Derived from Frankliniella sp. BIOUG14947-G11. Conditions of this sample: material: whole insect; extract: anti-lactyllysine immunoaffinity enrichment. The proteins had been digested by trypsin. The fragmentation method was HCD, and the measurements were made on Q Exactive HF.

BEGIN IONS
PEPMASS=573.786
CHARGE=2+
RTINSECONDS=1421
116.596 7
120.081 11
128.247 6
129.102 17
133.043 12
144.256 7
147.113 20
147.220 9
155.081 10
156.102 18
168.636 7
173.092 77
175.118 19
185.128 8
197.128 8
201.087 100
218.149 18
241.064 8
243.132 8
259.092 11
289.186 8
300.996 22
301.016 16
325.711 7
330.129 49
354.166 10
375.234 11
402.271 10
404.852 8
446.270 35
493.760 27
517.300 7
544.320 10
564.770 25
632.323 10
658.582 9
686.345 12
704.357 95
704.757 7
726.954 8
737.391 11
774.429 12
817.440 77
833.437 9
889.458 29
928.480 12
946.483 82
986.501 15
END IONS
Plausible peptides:
1. AEELEEAK[Lactyl]R [more likely than not]
Observed mass: 1145.557 Da
What each peak is:
175.118 → y_1
375.234 → y_2
446.270 → y_3
704.357 → y_5
817.440 → y_6
946.483 → y_7
201.087 → b_2
330.129 → b_3
686.345 → y_5-H2O
928.480 → y_7-H2O
173.092 → a_2
243.132 → int. EL
259.092 → int. EE